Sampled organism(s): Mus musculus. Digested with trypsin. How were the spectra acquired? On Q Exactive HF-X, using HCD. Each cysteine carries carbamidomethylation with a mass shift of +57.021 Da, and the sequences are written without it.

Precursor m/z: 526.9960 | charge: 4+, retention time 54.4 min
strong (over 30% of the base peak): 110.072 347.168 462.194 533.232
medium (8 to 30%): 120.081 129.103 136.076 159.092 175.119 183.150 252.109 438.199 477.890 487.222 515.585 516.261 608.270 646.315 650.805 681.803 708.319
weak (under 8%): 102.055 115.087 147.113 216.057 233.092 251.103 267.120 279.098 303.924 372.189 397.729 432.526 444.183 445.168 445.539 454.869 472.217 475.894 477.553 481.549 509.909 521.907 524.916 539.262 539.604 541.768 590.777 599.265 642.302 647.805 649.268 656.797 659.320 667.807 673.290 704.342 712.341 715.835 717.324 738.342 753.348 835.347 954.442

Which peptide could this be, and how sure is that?
1) HNGPENWHKDFPIAN[Deamidated]GDR (near certain)

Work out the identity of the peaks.
y5 at 533.232, y4 at 462.194, y3 at 347.168, H immonium at 110.072, b12^3 at 487.222, b11^2 at 681.803, F immonium at 120.081, y1 at 175.119, b2 at 252.109, b10^2 at 608.270, y6 at 646.315, W immonium at 159.092, b6 at 649.268, E immonium at 102.055, y4-NH3 at 445.168, y5^2 at 267.120, b10-H2O^2 at 599.265, b7 at 835.347, b11^3 at 454.869, b11-NH3^2 at 673.290, y7^2 at 372.189, b13^3 at 524.916, y4-H2O at 444.183

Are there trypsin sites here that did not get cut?
Cleavage did not occur after K9; the total is 1.

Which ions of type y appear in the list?
y1, y3, y4, y5, y6 and y7.